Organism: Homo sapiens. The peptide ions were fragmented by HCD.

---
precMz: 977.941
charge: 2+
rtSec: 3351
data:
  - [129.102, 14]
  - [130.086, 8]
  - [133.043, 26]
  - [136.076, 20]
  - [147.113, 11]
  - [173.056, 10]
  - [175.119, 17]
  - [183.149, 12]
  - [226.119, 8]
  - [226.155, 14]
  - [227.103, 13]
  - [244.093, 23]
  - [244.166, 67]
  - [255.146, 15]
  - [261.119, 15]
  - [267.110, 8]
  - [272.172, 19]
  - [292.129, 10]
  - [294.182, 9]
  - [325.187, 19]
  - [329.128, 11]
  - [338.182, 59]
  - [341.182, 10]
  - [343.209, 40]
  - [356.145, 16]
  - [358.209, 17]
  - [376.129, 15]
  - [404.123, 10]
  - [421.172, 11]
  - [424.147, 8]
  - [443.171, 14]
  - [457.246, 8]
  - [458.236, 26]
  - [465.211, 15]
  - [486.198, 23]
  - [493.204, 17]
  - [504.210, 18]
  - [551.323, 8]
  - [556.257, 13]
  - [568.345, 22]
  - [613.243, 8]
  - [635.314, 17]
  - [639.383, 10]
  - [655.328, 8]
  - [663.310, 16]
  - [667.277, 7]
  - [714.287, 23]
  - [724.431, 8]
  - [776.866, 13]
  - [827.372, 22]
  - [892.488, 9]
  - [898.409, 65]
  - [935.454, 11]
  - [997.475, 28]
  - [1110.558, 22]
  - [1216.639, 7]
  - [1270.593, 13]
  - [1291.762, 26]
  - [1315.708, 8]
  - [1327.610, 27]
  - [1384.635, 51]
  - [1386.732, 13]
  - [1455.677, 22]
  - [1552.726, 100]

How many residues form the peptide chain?
Its length is 18 residues.

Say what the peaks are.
{"y1 +R": 175.119, "y2 +Y": 338.182, "y4 +C[Carbamidomethyl]D": 613.243, "y5 +T": 714.287, "y6 +L": 827.372, "y7 +A": 898.409, "y8 +V": 997.475, "y9 +L": 1110.558, "y10 +C[Carbamidomethyl]": 1270.593, "y11 +G": 1327.610, "y12 +G": 1384.635, "y13 +A": 1455.677, "y14 +P": 1552.726, "y14^2": 776.866, "internal-PAG": 226.119, "internal-AC[Carbamidomethyl]P": 329.128, "internal-PAGGC[Carbamidomethyl]": 443.171, "internal-PAGGC[Carbamidomethyl]L": 556.257, "imm. C(cam)": 133.043, "imm. Y": 136.076}

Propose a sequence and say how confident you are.
NGAC[Carbamidomethyl]PAGGC[Carbamidomethyl]LVALTC[Carbamidomethyl]DYR
Confidence: high, 90%

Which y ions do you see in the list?
y1, y2, y4, y5, y6, y7, y8, y9, y10, y11, y12, y13 and y14.

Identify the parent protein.
Enoyl-CoA delta isomerase 1, mitochondrial (ECI1, P42126), residues 147 to 164.